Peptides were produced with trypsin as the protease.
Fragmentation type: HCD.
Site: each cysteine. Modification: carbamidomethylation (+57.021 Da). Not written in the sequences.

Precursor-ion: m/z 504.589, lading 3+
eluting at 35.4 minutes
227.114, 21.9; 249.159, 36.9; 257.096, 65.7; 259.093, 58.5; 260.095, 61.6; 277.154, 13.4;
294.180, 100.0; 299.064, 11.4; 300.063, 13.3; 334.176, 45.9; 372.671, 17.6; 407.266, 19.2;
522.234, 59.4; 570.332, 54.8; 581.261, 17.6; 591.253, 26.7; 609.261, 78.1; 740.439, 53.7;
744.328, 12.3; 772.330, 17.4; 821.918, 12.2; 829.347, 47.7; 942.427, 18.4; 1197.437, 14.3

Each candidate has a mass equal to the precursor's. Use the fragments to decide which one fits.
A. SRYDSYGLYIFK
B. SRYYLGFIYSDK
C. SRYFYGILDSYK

A
Totals of matched b and y ions: 9 for A, 0 for B and 0 for C.

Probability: 0.99
Peaks accounted for: b2-NH3 227.114; y2-NH3 277.154; y2 294.180; YGL internal 334.176; y3 407.266; b4 522.234; y4 570.332; b5-H2O 591.253; b5 609.261; y6 740.439; a6 744.328; b6 772.330; b7 829.347; b8 942.427